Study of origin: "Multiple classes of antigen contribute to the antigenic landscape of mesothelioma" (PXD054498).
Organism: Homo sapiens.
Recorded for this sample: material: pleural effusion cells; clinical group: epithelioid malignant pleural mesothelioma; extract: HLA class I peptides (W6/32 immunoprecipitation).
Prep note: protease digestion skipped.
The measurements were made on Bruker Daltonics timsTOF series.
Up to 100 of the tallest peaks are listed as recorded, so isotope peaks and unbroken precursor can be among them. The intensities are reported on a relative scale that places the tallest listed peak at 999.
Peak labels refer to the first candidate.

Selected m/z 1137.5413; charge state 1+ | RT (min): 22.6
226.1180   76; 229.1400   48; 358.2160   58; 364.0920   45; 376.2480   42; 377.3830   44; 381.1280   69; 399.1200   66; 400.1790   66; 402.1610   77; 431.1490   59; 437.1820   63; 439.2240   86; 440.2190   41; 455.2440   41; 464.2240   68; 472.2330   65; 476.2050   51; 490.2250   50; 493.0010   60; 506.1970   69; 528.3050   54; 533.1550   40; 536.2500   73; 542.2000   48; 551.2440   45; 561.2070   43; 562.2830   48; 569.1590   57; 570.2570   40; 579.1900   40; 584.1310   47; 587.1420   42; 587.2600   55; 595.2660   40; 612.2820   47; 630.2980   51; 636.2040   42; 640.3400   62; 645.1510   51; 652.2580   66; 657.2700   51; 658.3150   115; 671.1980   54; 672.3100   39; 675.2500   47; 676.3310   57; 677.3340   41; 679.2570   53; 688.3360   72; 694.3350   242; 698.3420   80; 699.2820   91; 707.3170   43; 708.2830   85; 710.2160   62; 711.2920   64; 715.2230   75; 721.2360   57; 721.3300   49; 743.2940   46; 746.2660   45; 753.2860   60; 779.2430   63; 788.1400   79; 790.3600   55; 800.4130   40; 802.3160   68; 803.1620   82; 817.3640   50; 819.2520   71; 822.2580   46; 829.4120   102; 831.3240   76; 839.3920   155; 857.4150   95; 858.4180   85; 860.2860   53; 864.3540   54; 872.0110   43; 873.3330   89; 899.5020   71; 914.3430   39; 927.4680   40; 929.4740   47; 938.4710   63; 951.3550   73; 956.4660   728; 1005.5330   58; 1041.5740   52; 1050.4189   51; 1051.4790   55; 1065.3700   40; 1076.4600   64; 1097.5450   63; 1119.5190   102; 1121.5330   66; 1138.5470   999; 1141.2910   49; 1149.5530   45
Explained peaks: 630.2980 y(5), 595.2660 b(5), 694.3350 b(6) +V, 956.4660 b(8) +YV, 490.2250 b(4)-18, 676.3310 b(6)-18, 839.3920 b(7)-18, 1119.5190 precursor-18, 677.3340 b(6)-18 M+1
Proposed sequence: KESYSVYVY, 0.99
Modified residues: none
Calculated monoisotopic mass: 1136.5390 Da
Error: -4.4 ppm
Matched intensity: 19%
Cleavages seen: 4 of 8
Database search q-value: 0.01
Precursor neutral mass: 1136.534 Da